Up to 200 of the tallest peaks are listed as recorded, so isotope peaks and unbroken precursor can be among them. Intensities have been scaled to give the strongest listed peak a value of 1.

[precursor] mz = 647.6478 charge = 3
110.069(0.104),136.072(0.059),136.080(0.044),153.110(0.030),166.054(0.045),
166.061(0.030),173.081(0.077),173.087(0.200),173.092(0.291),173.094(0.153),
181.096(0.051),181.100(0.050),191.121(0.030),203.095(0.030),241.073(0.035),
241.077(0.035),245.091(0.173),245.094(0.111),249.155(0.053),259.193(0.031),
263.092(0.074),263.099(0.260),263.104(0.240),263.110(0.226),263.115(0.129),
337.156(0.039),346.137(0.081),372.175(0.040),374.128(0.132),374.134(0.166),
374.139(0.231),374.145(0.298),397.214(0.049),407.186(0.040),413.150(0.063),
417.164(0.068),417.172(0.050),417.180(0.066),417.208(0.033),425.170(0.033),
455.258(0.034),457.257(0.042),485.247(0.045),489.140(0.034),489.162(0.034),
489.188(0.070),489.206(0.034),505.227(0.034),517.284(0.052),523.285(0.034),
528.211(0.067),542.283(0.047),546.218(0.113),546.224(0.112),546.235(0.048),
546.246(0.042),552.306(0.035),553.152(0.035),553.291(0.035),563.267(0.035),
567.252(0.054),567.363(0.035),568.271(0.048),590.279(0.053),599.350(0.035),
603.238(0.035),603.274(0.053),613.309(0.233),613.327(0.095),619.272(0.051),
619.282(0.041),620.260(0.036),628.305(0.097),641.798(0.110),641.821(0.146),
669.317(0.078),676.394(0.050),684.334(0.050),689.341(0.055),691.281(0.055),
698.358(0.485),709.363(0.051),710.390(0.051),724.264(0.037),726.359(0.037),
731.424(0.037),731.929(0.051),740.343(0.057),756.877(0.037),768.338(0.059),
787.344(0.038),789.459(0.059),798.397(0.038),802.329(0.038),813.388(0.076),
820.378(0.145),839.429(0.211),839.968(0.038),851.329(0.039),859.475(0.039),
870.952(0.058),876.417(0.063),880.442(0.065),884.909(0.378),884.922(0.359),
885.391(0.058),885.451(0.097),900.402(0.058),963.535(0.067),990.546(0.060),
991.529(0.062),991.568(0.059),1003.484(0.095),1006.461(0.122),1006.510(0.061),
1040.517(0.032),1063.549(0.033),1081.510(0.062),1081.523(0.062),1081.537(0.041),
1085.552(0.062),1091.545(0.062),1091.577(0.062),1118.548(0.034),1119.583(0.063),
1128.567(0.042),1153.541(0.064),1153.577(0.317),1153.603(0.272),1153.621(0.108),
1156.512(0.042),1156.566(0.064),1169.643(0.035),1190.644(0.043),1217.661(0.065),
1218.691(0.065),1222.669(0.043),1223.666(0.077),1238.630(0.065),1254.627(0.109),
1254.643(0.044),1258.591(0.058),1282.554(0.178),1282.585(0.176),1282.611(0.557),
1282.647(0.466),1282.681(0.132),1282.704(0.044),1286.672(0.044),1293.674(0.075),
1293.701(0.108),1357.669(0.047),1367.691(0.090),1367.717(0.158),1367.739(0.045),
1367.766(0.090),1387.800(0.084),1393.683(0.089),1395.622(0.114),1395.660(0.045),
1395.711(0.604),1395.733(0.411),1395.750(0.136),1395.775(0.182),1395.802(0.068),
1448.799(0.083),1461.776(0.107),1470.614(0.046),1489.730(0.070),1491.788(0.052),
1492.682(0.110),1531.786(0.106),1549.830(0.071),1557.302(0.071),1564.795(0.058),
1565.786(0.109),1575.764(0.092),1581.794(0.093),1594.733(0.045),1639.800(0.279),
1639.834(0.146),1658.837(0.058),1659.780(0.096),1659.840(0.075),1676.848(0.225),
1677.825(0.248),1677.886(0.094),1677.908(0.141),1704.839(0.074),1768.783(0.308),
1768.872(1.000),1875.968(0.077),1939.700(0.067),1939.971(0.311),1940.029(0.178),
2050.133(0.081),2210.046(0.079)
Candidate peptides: {"IYAHQPRTADEIPM[Oxidation]EPG": "good, 90%"}
Mods: oxidation on M14
Theoretical neutral mass: 1939.9098 Da
Precursor mass error: +6.1 ppm
Share of listed intensity explained: 27%
Measured neutral mass: 1939.922 Da
Peak annotations: 173.092 (y2), 546.224 (y5), 485.247 (b4), 613.309 (b5), 1153.577 (b10), 1282.611 (b11), 641.821 (b11^2+), 1395.711 (b12), 698.358 (b12^2+), 1639.800 (b14), 1768.872 (b15), 884.922 (b15^2+), 528.211 (y5-H2O), 689.341 (b12-H2O^2+), 1704.839 (b15-CH4SO), 876.417 (b15-NH3^2+), 249.155 (a2), 457.257 (a4), 1254.627 (a11), 1367.717 (a12), 374.139 (PM[Oxidation]E internal), 417.164 (TADE internal), 110.069 (imm H)

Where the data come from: Organism(s): Homo sapiens. Sample details: run type: fraction series; strain: IHW09093; material: HLA-homozygous B lymphoblastoid cells; medium: RPMI with 15% fetal bovine serum and sodium pyruvate; extract: HLA-DQ-bound peptides (SPVL3 antibody affinity eluate); fraction: RP-HPLC fraction 19. Was there a digestion step? No, the peptides were measured without protease treatment. The spectra were recorded on TripleTOF 5600.